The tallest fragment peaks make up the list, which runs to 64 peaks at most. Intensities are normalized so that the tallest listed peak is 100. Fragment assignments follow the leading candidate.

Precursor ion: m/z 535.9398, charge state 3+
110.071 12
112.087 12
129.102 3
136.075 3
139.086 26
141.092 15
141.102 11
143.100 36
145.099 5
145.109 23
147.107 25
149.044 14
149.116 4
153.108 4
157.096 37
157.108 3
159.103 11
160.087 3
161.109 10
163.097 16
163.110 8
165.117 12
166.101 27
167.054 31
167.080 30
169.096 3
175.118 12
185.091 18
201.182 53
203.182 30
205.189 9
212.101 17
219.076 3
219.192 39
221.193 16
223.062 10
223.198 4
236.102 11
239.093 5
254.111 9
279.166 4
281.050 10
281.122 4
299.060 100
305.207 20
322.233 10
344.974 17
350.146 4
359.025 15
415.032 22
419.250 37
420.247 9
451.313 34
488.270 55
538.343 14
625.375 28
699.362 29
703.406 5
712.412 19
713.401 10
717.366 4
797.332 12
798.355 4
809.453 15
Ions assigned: {"305.207": "intact tag", "419.250": "b1", "451.313": "y1", "488.270": "b2-H3PO4", "538.343": "y2", "625.375": "y3", "699.362": "b4-H3PO4", "712.412": "y4", "797.332": "b4", "809.453": "y5"}
Proposed peptides: {"[+304.2054]-NS[+79.9663]PNPSSSK[+304.2054]": "99%"}
Theoretical neutral mass: 1604.8021 Da | Share of listed intensity explained: 24% | Bond coverage: 6 of 8 | Protein match: AT24439p (tbrd-2, Q8T3Z8) | Protein's organism: Drosophila melanogaster | Stretches of unproven order: S2-N4

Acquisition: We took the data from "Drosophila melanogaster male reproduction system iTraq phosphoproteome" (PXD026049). Source species: Drosophila melanogaster. Sample details: material: male reproductive system (testis, accessory gland, ejaculatory duct, ejaculatory bulb); extract: TiO2 phosphopeptide enrichment; mixed conditions: Wolbachia wMel-infected and uninfected males, 3 replicates each. Peptides were generated by digestion with trypsin. Instrument and fragmentation method: Q Exactive HF, HCD.